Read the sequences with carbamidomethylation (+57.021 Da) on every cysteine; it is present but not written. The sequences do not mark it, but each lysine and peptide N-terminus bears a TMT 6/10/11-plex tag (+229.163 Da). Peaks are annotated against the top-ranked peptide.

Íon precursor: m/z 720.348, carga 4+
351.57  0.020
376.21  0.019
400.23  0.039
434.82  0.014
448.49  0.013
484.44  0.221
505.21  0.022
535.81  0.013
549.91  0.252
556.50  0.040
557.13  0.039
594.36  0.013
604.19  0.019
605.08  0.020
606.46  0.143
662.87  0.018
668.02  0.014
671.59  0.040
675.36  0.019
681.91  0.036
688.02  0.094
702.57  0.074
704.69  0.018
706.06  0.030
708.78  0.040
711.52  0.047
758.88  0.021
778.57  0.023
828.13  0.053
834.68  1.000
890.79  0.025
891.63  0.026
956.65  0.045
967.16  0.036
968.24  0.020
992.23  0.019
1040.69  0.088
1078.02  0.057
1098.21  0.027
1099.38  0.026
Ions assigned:
- 706.06: y6
- 834.68: y14++
- 556.50: y14+++
- 890.79: y15++ +I
- 1040.69: y18++ +PAM
- 605.08: b3 +T[Phospho]PP
- 967.16: b7
- 484.44: b7++
- 1098.21: b8 +M
- 549.91: b8++
- 606.46: b9++ +I
- 604.19: b4-H3PO4
- 688.02: y6-H2O or y18-H2O+++
- 968.24: b7 iso1
Candidate peptides:
1. T[Phospho]PPPPPAMIPMRPPYGYPGDFDR (confidence 90%)
PTMs: phosphorylation on T1; Calculated mass: 2877.3586 Da; Intensity explained: 72%; Cleavages seen: 6 of 22; Species: Mus musculus; Order not fixed by the main ion series: T1-P3, P6-A7, P10-Y17, P18-R23

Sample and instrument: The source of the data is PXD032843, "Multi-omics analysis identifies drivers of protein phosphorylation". Species sampled: Mus musculus. Recorded for this sample: strain: Collaborative Cross strains (mixed in multiplex); material: liver; treatment: fasted 6 hours; extract: Fe-NTA phosphopeptide enrichment; multiplexed samples: male and female mice of 58 Collaborative Cross strains plus pooled reference. The protease used was trypsin. The fragments were produced by CID. Fragments were measured at unit resolution, so match them within 0.5 m/z.